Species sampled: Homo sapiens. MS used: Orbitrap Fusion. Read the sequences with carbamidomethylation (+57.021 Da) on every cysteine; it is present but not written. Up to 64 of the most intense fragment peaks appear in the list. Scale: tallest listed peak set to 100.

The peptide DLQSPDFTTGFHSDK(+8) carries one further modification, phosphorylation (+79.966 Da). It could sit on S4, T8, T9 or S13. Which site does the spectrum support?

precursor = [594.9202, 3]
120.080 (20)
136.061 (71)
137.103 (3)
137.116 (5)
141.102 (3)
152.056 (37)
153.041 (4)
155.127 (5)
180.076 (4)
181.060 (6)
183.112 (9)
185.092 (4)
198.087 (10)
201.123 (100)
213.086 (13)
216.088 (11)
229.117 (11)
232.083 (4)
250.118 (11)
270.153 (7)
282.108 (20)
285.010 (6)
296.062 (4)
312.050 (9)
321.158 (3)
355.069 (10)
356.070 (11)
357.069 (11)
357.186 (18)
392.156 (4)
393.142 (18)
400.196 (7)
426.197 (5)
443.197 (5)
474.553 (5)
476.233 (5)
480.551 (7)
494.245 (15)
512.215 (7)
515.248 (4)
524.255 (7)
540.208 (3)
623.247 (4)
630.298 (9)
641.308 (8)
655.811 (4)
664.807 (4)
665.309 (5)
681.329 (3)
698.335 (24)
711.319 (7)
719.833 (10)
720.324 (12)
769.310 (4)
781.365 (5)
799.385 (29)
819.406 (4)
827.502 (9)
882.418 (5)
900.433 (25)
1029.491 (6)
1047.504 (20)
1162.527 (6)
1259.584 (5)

The position is S4, as in DLQS(ph)PDFTTGFHSDK(+8). The evidence from y(11) 2+ at 630.298, y(8) at 900.433 and y(9) at 1047.504 fits S4 and not T8. Supporting ion data: y(7) at 799.385, y(8) at 900.433 and y(9) at 1047.504. Fit: S4, not T9. The site that agrees with y(6) at 698.335, y(7) at 799.385 and y(8) at 900.433 is S4 and not S13.

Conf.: almost certain
Fragment annotation: y(1) at 155.127, y(2) at 270.153, y(4) at 494.245, y(5) at 641.308, y(5) 2+ at 321.158, y(6) at 698.335, y(7) at 799.385, y(7) 2+ at 400.196, y(8) at 900.433, y(9) at 1047.504, y(9) 2+ at 524.255, y(10) at 1162.527, y(11) at 1259.584, y(11) 2+ at 630.298, b(2) at 229.117, y(1)-H2O at 137.116, y(4)-H2O at 476.233, y(7)-H2O at 781.365, y(8)-H2O at 882.418, y(9)-H2O at 1029.491, y(9)-H2O 2+ at 515.248, y(13)-NH3 2+ at 769.310, b(4)-H3PO4 at 426.197, b(12)-H3PO4 2+ at 664.807, a(2) at 201.123, PD-CO internal at 185.092, PD internal at 213.086, QS(ph) internal at 296.062, imm. F at 120.080, b(12)-H3PO4 2+ M+1 at 665.309